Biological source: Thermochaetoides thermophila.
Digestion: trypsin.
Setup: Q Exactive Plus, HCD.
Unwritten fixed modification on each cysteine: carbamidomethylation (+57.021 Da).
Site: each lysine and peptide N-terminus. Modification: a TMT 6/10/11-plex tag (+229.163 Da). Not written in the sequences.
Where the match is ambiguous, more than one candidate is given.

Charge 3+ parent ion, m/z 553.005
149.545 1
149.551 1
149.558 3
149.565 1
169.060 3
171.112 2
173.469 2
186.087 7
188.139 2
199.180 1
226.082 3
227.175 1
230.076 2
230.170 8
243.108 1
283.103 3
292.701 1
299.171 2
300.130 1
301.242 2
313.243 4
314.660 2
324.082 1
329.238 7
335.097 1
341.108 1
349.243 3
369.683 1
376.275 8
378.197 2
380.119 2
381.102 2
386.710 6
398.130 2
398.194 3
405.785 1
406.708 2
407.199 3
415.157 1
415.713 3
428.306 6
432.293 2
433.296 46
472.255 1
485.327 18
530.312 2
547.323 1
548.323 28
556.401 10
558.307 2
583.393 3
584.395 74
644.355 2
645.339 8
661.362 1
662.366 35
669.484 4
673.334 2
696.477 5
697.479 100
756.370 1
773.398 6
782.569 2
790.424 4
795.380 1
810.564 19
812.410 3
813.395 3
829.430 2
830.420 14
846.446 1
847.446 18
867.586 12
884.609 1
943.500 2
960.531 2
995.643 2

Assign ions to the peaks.
mz,ion
171.112,internal LG
186.087,internal GQ
199.180,internal LL-CO
227.175,internal LL
230.076,internal ND
230.170,intact tag
243.108,internal QN
299.171,internal LGQ
300.130,internal GQN
301.242,a1
329.238,b1
376.275,y1
386.710,y5-H2O^2+
415.157,internal GQND
415.713,y6-NH3^2+
428.306,b2
433.296,y2
472.255,y7-NH3^2+
485.327,b3
530.312,y3-H2O
548.323,y3
556.401,a4
584.395,b4
644.355,y4-H2O
645.339,y4-NH3
662.366,y4
669.484,a5
697.479,b5
773.398,y5-NH3
782.569,a6
790.424,y5
810.564,b6
829.430,y6-H2O
830.420,y6-NH3
847.446,y6
867.586,b7
943.500,y7-NH3
960.531,y7
995.643,b8

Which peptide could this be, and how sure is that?
VVGVLLGQNDGK
Conf.: confident, 99%

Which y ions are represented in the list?
y1, y2, y3, y4, y5, y6 and y7.